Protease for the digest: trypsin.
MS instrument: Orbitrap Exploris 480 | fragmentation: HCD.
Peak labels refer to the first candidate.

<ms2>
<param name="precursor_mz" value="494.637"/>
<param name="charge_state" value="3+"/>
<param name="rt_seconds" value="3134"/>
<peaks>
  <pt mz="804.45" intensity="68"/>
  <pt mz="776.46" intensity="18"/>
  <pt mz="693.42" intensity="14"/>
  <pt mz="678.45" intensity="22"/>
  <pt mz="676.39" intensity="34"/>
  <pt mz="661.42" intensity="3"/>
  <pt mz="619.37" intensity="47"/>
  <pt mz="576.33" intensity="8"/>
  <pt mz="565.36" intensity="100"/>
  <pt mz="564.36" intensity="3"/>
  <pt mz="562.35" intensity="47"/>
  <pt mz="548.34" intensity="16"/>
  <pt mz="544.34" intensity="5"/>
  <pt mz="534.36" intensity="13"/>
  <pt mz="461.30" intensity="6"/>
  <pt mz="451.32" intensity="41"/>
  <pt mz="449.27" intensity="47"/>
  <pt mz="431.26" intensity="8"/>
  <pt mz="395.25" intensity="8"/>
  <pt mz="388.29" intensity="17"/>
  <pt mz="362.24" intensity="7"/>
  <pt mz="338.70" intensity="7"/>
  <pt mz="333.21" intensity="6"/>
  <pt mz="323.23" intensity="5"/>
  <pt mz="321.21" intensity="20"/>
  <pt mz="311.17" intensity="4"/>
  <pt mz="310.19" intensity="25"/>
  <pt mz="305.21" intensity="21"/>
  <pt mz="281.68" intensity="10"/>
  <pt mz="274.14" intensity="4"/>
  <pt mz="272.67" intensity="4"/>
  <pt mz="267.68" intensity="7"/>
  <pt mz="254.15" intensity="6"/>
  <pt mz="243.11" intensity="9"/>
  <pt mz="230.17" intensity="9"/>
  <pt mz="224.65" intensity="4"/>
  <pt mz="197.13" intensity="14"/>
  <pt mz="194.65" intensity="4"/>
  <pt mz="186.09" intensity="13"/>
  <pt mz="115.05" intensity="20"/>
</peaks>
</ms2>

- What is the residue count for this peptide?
  The peptide has 9 residues.

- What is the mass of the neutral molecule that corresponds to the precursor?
  1480.889 Da, calculated as (m/z − 1.00728) × 3.

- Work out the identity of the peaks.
  565.36	y2
804.45	b6
562.35	b3
449.27	b2
619.37	b4
451.32	y1
676.39	b5
678.45	y3
305.21	whole tag
115.05	internal GG
776.46	a6
548.34	y2-17
186.09	internal GQ
534.36	a3
243.11	internal GGQ
431.26	b2-18
395.25	y4-17(2+)
362.24	b1
544.34	b3-18
661.42	y3-17

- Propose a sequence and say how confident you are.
  #1 [+304.2071]-GSLGGQINK[+304.2071] (very strong)

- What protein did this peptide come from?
  DNA-dependent protein kinase catalytic subunit (PRKDC, P78527), residues 860 to 868.